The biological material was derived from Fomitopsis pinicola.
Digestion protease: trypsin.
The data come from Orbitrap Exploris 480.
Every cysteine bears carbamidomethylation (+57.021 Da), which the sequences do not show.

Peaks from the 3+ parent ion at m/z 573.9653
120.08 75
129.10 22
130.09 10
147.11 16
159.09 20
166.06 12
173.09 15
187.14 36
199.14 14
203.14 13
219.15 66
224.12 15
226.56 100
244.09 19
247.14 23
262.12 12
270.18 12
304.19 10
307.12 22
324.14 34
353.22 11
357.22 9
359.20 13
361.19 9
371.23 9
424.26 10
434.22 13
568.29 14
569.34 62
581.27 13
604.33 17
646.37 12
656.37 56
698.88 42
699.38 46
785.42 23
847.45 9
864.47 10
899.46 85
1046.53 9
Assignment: WHPRDPDLVAVASEK
Match confidence: 0.90
Mods: none | Molecular formula: C77H118N22O23 | Theoretical neutral mass: 1718.8740 Da | Intensity explained: 25% | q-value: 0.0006
Fragment annotation:
147.11  y1
434.22  y4
604.33  y6
698.88  y13++
324.14  b2
129.10  y1-H2O
130.09  y1-NH3
173.09  y3-H2O++
568.29  p-NH3+++
159.09  imm. W
699.38  y13++ isotope
Further peaks fit a co-eluting peptide: VFNESPISPR, 2+, precursor 573.30. Ions: b2 247.14, y3 359.20, b3 361.19, y5 569.34, y6 656.37, y7 785.42, y8 899.46, y9 1046.53